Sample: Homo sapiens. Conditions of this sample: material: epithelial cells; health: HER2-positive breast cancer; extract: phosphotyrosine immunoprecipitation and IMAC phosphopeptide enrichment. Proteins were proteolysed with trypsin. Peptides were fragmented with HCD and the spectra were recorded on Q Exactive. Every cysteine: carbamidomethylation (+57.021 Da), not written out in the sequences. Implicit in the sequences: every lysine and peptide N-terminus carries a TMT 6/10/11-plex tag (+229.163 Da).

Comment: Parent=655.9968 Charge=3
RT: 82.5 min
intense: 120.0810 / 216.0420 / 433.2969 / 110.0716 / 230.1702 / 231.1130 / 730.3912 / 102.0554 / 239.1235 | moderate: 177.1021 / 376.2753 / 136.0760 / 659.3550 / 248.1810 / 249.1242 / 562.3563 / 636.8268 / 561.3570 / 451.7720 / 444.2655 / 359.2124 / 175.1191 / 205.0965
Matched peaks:
y1 +K 376.2753
y2 +G 433.2969
y3 +Q 561.3570
b2 +VD 444.2655
b4 +QS 659.3550
b5 +A 730.3912
internal-GF-CO 177.1021
internal-GF 205.0965
imm E 102.0554
imm F 120.0810
imm Y 136.0760
imm Y(ph) 216.0420
cleaved tag 230.1702
What it could be: {"VDQSAVGFEY(+79.97)QGK": "99%"}
Calculated mass: 1964.9651 Da | Error: +1.8 ppm | Explained intensity: 68% | Protein: Src substrate cortactin (CTTN, Q14247) | Protein positions: 132-144 | Precursor neutral mass: 1964.969 Da | Residues whose order the peaks leave open: V1-D2, Q3-S4, V6-Y10